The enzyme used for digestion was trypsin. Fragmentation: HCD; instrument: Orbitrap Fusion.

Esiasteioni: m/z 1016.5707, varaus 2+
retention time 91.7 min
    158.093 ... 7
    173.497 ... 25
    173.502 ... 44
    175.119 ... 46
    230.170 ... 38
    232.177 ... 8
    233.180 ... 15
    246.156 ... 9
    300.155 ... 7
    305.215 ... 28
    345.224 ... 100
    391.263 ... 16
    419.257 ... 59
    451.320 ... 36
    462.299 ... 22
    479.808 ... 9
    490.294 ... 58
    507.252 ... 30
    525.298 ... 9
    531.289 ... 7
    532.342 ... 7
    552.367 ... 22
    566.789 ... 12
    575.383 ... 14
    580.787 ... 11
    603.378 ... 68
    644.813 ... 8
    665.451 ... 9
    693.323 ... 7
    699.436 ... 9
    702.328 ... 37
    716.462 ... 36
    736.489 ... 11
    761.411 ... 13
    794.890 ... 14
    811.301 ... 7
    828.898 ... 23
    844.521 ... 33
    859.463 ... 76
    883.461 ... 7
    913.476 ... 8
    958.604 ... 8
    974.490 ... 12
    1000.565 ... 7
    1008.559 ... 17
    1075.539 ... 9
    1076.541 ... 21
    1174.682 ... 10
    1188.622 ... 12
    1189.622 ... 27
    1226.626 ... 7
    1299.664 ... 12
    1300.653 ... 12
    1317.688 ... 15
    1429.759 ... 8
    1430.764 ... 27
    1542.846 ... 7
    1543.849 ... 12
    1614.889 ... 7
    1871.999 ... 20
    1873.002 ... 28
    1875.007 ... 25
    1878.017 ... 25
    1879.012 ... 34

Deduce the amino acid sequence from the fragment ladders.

For the precursor at m/z 1016.5707 in charge state 2+, the neutral mass is 2031.127 Da.

Reading from the C-terminal end, the y series starts at water plus a proton (19.018):
y1 175.119: +156.101 = R
y2 246.156: +71.037 = A
y3 345.224: +99.068 = V
y 531.289: +186.065 = a mass that would fit W, or A + D, or E + G
y 859.463: +328.174 = a stretch of undetermined residues
y 974.490: +115.027 = D
y 1075.539: +101.049 = T
y 1188.622: +113.083 = L/I
y 1429.759: +241.137 = a mass that would fit L/I + Q
y 1542.846: +113.087 = L/I
Last y -> MH+ (whole peptide): 489.29 = a mass that would fit A + N, or G + Q, after taking off the terminal +304.21

Beginning at a proton (1.007), read the b ions from the N-terminus:
b1 419.257: +418.250 = N with the terminal +304.21
b2 490.294: +71.037 = A
b3 603.378: +113.084 = L/I
b4 716.462: +113.084 = L/I
b5 844.521: +128.059 = Q

The steps fix [+304.2071]-NALLQLTD[gap 328.174][gap 186.065]VAR, where a mass stands for residues that they leave open. L stands for leucine or isoleucine, which have the same mass.

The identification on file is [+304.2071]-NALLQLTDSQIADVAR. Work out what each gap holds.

The gap of 328.174 is SQI, calculated 328.175.
The gap of 186.065 is AD, calculated 186.064.
Whole peptide: calculated 2031.129 Da, measured 2031.127.

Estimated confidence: near certain, 99%
What each peak is: 158.093 y1-NH3 | 175.119 y1 | 246.156 y2 | 300.155 internal-IAD | 305.215 whole tag | 345.224 y3 | 391.263 a1 | 419.257 b1 | 462.299 a2 | 490.294 b2 | 531.289 y5 | 575.383 a3 | 603.378 b3 | 699.436 b4-NH3 | 716.462 b4 | 844.521 b5 | 859.463 y8 | 974.490 y9 | 1075.539 y10 | 1188.622 y11 | 1299.664 y12-NH3 | 1429.759 y13 | 1542.846 y14 | 1543.849 y14 iso1